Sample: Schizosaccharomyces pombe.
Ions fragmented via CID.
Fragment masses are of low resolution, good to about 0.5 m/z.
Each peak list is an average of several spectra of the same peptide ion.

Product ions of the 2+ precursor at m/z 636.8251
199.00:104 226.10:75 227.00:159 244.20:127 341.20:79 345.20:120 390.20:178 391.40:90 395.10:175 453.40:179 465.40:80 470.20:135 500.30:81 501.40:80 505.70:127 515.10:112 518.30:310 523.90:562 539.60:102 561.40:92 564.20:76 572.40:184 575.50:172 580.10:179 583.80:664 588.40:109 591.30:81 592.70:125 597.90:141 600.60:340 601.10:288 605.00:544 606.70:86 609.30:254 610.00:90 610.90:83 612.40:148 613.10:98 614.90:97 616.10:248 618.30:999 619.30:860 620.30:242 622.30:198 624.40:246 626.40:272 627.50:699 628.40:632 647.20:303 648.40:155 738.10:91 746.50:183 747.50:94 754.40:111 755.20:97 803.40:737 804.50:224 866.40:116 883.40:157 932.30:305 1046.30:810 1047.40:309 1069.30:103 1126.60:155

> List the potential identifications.
* LINEGVEQNEK - 99%

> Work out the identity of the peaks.
199.00 = a2, 227.00 = b2, 341.20 = b3, 390.20 = y3, 470.20 = b4, 500.30 = y4-18, 518.30 = y4, 523.90 = y9^2, 609.30 = b6-17, 626.40 = b6, 627.50 = parent-18^2, 647.20 = y5, 746.50 = y6, 747.50 = y6 M+1, 803.40 = y7, 804.50 = y7 M+1, 866.40 = b8-17, 883.40 = b8, 932.30 = y8, 1046.30 = y9, 1047.40 = y9 M+1, 1126.60 = b10

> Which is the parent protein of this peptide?
Probable Rho-GTPase-activating protein 9 (rga9, Q9UUJ3), residues 24 to 34.

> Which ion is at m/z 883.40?
At m/z 883.40 the ion is b8, which denotes the first 8 residues (LINEGVEQ), charge 1+.